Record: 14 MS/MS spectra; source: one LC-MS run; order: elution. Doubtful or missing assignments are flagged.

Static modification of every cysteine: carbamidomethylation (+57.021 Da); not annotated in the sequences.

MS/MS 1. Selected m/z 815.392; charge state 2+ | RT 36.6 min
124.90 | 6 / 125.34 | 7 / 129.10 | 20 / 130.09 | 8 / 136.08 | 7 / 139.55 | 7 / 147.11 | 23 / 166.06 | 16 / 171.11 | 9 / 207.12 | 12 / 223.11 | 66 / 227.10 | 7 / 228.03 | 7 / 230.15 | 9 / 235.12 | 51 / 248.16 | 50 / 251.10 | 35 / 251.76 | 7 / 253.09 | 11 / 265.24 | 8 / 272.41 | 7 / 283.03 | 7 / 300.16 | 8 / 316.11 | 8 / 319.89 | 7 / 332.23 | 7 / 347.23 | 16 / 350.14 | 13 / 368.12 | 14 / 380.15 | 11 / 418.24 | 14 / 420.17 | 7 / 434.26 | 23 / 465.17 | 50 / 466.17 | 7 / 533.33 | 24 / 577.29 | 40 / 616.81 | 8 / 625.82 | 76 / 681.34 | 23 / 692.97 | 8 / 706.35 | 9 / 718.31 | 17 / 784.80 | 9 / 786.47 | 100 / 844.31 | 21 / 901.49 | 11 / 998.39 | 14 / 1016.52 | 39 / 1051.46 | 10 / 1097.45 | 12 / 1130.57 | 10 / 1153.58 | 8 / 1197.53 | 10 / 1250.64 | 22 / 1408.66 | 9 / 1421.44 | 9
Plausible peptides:
- SYEPHDDPGVVSVTK: 99%
Annotated peaks: {"786.47": "y8+", "625.82": "y12++", "223.11": "a2+", "235.12": "int. PH", "465.17": "int. PHDD", "248.16": "y2+", "577.29": "y11++", "1016.52": "y10+", "251.10": "b2+", "533.33": "y5+", "681.34": "y13-H2O++", "434.26": "y4+", "147.11": "y1+", "1250.64": "y12+", "844.31": "b7+", "129.10": "y1-H2O+", "347.23": "y3+", "368.12": "int. HDD", "998.39": "b9+", "350.14": "int. PHD", "1097.45": "b10+", "207.12": "int. PH-CO", "901.49": "y9+", "253.09": "int. HD", "380.15": "b3+", "230.15": "y2-H2O+", "1153.58": "y11+", "616.81": "y12-H2O++", "130.09": "y1-NH3+", "227.10": "int. EP", "136.08": "Imm-Y"}

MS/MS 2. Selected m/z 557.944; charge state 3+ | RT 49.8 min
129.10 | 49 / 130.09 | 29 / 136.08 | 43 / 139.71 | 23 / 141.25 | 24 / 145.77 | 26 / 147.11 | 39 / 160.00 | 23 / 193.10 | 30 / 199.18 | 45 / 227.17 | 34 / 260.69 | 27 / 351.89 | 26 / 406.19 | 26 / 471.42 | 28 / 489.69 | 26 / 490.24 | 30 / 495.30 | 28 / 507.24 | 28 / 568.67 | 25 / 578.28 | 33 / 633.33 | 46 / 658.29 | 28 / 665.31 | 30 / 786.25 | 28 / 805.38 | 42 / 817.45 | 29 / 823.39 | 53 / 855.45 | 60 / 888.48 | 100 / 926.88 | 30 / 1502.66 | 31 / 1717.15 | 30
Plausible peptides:
- ELQHSLDLASATSGDK: 90%
Annotated peaks: {"823.39": "b7+", "129.10": "y1-H2O+", "805.38": "b7-H2O+", "147.11": "y1+", "578.28": "y6+", "665.31": "y7+", "490.24": "b4-H2O+", "130.09": "y1-NH3+", "507.24": "y5+", "406.19": "y4+"}

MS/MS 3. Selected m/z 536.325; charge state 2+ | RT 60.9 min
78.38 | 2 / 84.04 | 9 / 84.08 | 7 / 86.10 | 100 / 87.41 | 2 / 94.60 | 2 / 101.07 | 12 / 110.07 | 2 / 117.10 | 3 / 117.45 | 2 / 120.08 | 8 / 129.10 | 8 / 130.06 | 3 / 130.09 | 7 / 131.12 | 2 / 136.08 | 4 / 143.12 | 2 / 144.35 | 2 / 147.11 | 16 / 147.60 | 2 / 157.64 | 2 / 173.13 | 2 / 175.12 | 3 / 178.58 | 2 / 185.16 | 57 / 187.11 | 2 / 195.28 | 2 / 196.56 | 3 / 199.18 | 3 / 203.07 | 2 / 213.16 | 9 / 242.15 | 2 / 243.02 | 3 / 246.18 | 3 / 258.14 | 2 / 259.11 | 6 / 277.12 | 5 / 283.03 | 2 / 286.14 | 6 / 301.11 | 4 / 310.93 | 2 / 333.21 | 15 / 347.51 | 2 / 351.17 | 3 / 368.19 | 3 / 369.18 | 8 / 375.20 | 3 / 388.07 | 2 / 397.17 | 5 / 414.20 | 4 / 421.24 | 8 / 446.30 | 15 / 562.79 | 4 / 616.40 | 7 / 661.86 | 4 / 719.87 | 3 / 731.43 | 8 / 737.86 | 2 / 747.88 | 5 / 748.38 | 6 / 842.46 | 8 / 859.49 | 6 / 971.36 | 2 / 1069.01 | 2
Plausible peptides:
- LVQDGIISVK: 99%
Annotated peaks: {"86.10": "Imm-L/I", "185.16": "a2+", "147.11": "y1+", "446.30": "y4+", "333.21": "y3+", "101.07": "Imm-Q", "84.04": "Imm-Q-NH3", "213.16": "b2+", "421.24": "y8-H2O++", "129.10": "y1-H2O+", "731.43": "y7+", "842.46": "y8-NH3+", "616.40": "y6+", "130.09": "y1-NH3+", "84.08": "Imm-K-NH3", "286.14": "int. DGI", "859.49": "y8+", "301.11": "int. QDG", "414.20": "int. QDGI", "246.18": "y2+", "187.11": "int. SV"}

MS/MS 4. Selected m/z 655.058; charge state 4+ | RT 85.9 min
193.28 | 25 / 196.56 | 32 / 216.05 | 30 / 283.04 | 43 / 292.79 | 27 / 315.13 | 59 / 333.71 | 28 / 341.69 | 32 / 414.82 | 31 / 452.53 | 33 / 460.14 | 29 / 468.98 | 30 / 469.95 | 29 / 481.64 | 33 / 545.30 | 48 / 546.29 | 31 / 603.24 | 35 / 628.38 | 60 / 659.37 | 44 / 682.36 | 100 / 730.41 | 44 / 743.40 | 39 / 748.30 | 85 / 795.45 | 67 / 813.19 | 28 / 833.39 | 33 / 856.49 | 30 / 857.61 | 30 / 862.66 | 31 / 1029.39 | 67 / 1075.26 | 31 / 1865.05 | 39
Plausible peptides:
- QPSMTDRDDMPYTNAVIHEIQR: 60%
- none of these: 40%
Annotated peaks: {"682.36": "y5+", "1029.39": "b9-NH3+", "795.45": "y6+", "545.30": "y4+", "341.69": "y5++"}

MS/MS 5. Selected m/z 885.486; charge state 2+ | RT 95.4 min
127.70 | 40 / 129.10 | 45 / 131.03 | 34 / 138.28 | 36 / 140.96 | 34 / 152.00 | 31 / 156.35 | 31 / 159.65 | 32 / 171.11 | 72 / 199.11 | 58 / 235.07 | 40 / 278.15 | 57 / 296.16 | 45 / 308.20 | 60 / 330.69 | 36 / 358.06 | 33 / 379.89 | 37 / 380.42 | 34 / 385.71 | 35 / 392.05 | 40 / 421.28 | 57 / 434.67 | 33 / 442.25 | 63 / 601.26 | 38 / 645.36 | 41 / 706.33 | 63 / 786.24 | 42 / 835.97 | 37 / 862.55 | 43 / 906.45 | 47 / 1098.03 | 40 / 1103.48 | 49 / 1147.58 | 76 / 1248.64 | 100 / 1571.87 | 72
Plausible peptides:
- TPPLLTGALTVSTQNEK: 90%
Annotated peaks: {"1248.64": "y12+", "1147.58": "y11+", "171.11": "a2+", "1571.87": "y15+", "706.33": "y6+", "308.20": "int. PPL", "199.11": "b2+", "421.28": "int. PPLL", "278.15": "b3-H2O+", "906.45": "y8+", "296.16": "b3+", "129.10": "y1-H2O+"}

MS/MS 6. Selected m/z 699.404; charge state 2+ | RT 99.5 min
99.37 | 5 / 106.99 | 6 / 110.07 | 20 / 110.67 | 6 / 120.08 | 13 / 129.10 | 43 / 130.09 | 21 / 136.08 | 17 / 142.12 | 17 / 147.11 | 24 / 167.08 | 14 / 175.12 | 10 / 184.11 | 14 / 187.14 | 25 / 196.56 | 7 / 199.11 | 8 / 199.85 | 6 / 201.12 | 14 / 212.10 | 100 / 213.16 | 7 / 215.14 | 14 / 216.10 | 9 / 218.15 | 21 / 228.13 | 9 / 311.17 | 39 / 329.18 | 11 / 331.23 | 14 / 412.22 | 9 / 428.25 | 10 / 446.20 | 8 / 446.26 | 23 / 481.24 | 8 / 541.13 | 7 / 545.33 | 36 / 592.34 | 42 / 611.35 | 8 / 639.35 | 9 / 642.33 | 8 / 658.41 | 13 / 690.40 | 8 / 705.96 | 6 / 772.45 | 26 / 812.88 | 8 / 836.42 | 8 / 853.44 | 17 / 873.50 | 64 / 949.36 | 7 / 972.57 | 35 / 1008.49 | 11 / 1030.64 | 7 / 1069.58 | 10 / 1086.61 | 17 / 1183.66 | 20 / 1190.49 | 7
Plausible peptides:
- LTPNVTNIVDIAK: 99%
Annotated peaks: {"212.10": "int. PN", "873.50": "y8+", "129.10": "y1-H2O+", "592.34": "y11++", "311.17": "int. PNV", "545.33": "y5+", "972.57": "y9+", "772.45": "y7+", "187.14": "a2+", "147.11": "y1+", "446.26": "y4+", "130.09": "y1-NH3+", "218.15": "y2+", "1183.66": "y11+", "1086.61": "y10+", "201.12": "y2-NH3+", "184.11": "int. PN-CO", "215.14": "b2+", "331.23": "y3+", "658.41": "y6+", "329.18": "int. TNI", "428.25": "y4-H2O+", "1069.58": "y10-NH3+", "216.10": "int. TN", "412.22": "int. TPNV", "228.13": "int. NI", "639.35": "int. PNVTNI", "690.40": "parent-H2O++", "199.11": "int. TP", "213.16": "int. IV"}

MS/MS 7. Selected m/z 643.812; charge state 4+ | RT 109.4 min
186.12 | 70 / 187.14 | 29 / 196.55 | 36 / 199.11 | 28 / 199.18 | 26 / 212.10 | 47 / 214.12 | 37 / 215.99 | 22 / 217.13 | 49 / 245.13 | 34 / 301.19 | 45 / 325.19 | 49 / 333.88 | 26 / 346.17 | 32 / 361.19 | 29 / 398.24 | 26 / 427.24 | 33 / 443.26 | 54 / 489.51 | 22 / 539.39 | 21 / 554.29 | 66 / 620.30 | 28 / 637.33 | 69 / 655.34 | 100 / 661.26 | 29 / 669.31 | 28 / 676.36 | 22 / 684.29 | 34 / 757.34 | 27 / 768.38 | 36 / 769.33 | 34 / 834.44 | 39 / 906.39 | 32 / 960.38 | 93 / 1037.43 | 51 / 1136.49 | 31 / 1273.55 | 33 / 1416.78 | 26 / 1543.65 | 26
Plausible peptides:
- TPNLQTIPFTWHVMHSEDYQK: 90%
Annotated peaks: {"655.34": "b6+", "637.33": "b6-H2O+", "554.29": "b5+", "1037.43": "y8+", "325.19": "int. PNL", "768.38": "int. PFTWHV", "769.33": "y6+", "1273.55": "y10+", "346.17": "int. PFT", "906.39": "y7+", "1136.49": "y9+", "199.11": "b2+", "669.31": "int. PFTWH", "1543.65": "y12-NH3+"}

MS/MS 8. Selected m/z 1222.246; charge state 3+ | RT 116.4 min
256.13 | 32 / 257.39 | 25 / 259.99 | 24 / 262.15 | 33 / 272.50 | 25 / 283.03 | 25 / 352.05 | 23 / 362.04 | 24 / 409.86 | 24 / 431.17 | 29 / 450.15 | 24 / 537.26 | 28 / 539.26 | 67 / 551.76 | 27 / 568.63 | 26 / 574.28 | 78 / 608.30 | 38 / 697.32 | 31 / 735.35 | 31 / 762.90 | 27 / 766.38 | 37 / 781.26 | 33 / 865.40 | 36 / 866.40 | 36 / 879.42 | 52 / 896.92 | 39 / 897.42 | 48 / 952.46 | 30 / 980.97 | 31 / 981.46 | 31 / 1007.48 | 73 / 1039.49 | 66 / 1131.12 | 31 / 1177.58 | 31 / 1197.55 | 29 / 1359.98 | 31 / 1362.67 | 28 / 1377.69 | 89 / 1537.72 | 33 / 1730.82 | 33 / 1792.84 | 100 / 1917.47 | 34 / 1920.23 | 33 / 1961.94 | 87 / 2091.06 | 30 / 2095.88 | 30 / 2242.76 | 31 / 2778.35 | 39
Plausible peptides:
- AAPAPAEAAEQPAVTEEAPAPASCPLQSWNLNYSR: 90%
Annotated peaks: {"1792.84": "y15+", "1377.69": "y11+", "1007.48": "b11+", "539.26": "y4+", "1039.49": "y8+", "879.42": "b10+", "897.42": "y15++ isotope", "896.92": "y15++", "608.30": "b7+", "766.38": "y6+", "262.15": "y2+", "1537.72": "y12+", "256.13": "int. PAS", "980.97": "y17++", "952.46": "y7+", "537.26": "int. PAPAEA"}

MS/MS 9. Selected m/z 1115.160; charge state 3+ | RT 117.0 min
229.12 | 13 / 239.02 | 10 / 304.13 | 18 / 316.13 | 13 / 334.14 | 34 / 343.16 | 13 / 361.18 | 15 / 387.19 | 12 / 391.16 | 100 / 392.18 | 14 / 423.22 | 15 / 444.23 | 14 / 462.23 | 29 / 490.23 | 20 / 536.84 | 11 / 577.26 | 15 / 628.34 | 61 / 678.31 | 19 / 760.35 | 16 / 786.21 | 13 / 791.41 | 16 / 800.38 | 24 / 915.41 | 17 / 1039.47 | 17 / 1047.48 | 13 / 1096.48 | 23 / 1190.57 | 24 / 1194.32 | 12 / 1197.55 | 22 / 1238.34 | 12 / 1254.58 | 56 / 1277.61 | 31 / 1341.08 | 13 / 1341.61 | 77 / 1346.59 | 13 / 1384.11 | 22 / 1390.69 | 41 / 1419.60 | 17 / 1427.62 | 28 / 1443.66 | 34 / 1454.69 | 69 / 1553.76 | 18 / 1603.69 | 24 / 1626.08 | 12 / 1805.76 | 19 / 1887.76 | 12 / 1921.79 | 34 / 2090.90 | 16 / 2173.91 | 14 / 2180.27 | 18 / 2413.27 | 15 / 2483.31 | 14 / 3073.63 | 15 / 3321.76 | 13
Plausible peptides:
- DAFGVSSTSNSVTGIDAMCPSSKEDFTEFEK: 90%
Annotated peaks: {"391.16": "b4+", "1443.66": "y12+", "334.14": "b3+", "462.23": "a5+", "1427.62": "y26++", "800.38": "y6+", "1603.69": "y13+", "1096.48": "y19++", "1384.11": "y25++", "490.23": "b5+", "1805.76": "y15+", "915.41": "y7+", "2090.90": "y18+", "423.22": "y3+", "577.26": "b6+", "392.18": "y6-NH3++", "316.13": "b3-H2O+", "387.19": "int. TGID"}
Probable co-eluting peptide: DLYANTVLSGGTTM(ox)YPGIADR [z=2] - b2+ 229.12, y3+ 361.18, y6+ 628.34, b6+ 678.31, y7+ 791.41, y11+ 1197.55, y12+ 1254.58, y13+ 1341.61, y14+ 1454.69, y15+ 1553.76

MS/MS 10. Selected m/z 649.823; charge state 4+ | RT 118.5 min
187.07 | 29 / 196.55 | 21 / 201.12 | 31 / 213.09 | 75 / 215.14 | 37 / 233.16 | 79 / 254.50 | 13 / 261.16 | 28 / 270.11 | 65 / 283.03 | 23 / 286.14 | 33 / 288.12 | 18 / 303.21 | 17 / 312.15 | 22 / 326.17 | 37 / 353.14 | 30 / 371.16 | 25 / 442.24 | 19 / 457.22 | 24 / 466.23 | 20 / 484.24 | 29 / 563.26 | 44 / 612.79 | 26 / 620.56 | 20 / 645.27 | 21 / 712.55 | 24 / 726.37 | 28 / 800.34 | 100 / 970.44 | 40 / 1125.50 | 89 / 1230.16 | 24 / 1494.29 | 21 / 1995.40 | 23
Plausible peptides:
- LFPGDTILETGEVVPDLPESHGHH: 60%
- none of these: 40%
Annotated peaks: {"800.34": "y7+", "1125.50": "y10+", "233.16": "a2+", "270.11": "int. PGD", "563.26": "y10++", "326.17": "int. PDL", "286.14": "int. GEV", "484.24": "int. PGDTI", "261.16": "b2+", "612.79": "y11++", "371.16": "int. PGDT", "457.22": "y8++", "312.15": "int. VPD", "645.27": "int. PESHGH", "288.12": "int. ETG"}

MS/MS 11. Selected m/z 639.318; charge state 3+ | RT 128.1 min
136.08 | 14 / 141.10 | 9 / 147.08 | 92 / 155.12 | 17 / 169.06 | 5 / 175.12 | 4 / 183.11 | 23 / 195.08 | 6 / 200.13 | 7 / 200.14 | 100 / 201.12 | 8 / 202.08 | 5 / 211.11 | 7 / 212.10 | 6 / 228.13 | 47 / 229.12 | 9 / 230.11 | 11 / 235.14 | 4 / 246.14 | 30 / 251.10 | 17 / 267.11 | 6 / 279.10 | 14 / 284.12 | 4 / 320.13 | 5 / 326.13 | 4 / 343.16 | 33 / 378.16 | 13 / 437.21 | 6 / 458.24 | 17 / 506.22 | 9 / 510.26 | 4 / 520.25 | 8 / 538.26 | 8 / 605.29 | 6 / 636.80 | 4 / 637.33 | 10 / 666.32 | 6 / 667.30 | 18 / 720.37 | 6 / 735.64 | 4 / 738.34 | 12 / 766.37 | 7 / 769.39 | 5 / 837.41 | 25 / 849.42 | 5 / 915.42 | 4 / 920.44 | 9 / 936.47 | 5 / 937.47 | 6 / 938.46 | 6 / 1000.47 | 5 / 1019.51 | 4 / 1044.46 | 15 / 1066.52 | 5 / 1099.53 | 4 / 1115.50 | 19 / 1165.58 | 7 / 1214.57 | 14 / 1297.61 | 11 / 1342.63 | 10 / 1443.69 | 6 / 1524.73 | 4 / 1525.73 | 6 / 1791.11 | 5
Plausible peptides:
- NIDYVAESIHEAVTQVQ: 90%
Annotated peaks: {"200.14": "a2+", "147.08": "y1+", "228.13": "b2+", "343.16": "b3+", "246.14": "y2+", "183.11": "int. SI-H2O", "251.10": "int. DY-CO", "136.08": "Imm-Y", "279.10": "int. DY", "378.16": "int. DYV", "230.11": "int. TQ", "1342.63": "b12+", "229.12": "y2-NH3+", "506.22": "b4+", "201.12": "int. SI", "211.11": "b2-NH3+", "267.11": "int. HE", "437.21": "int. HEAV", "1525.73": "b14-NH3+", "605.29": "b5+", "212.10": "int. TQ-H2O", "326.13": "b3-NH3+", "1524.73": "b14-H2O+"}

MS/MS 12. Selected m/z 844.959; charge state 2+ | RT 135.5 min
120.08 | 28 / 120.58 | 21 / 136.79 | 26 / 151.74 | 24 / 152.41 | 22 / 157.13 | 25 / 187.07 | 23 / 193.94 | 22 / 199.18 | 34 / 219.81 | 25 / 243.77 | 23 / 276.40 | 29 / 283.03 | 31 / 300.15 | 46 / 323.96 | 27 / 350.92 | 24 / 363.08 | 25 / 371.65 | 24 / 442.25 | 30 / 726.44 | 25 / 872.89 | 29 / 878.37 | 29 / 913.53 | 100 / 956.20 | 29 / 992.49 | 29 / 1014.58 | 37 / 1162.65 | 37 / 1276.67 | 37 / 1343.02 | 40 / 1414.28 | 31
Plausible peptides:
- EGIIDFTPGSELLVAK: 90%
Annotated peaks: {"913.53": "y9+", "300.15": "b3+", "1014.58": "y10+", "1276.67": "y12+", "120.08": "Imm-F", "187.07": "b2+"}

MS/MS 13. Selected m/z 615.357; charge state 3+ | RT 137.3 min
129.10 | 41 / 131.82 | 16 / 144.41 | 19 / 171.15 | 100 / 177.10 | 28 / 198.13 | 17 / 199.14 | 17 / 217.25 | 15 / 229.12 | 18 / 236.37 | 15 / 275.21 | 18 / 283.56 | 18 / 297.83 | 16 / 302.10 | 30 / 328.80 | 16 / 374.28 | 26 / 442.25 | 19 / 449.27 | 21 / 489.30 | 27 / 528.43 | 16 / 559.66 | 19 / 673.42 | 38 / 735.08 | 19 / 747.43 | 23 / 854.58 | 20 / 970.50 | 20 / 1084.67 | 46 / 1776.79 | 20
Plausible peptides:
- VVGFIDEGIQIALDVKK: 90%
Annotated peaks: {"171.15": "a2+", "1084.67": "y10+", "129.10": "y1-H2O+", "673.42": "y6+", "302.10": "int. DEG", "489.30": "y4+", "374.28": "y3+", "449.27": "y8-NH3++", "275.21": "y2+", "229.12": "int. ID", "199.14": "b2+"}

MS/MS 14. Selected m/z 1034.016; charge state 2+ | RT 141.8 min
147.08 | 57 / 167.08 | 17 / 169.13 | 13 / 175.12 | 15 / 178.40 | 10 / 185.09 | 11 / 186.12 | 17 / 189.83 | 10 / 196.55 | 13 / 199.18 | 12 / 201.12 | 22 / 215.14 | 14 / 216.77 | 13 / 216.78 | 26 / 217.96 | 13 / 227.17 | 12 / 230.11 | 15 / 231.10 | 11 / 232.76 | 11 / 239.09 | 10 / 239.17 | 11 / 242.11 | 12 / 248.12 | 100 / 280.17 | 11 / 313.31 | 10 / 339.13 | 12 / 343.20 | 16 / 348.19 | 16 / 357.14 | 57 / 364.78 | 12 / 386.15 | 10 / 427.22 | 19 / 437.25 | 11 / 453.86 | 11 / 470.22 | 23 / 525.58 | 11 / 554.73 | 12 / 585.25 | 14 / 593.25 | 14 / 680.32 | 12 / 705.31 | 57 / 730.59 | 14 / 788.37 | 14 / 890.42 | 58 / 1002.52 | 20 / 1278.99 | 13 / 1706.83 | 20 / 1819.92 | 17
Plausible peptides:
- GKPSLEYDPGSDLSFLLTQ: 90%
Annotated peaks: {"248.12": "y2+", "890.42": "b8+", "705.31": "int. PSLEYD", "147.08": "y1+", "357.14": "int. DPGS", "470.22": "int. PGSDL", "1706.83": "b16+", "427.22": "int. PSLE", "1819.92": "b17+", "186.12": "b2+", "343.20": "y3-H2O+", "348.19": "int. LSF", "230.11": "y2-H2O+", "788.37": "b15-H2O++", "680.32": "b13++", "242.11": "int. PGS", "231.10": "y2-NH3+"}

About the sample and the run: In terms of species, the sample is from Sparus aurata. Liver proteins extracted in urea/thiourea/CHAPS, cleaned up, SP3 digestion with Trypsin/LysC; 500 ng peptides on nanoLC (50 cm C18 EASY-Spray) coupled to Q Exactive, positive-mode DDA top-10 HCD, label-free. Conditions of this sample: material: liver; trial: overcrowding; time: 54 days. The digest was prepared with trypsin. Instrument for these spectra: Q Exactive.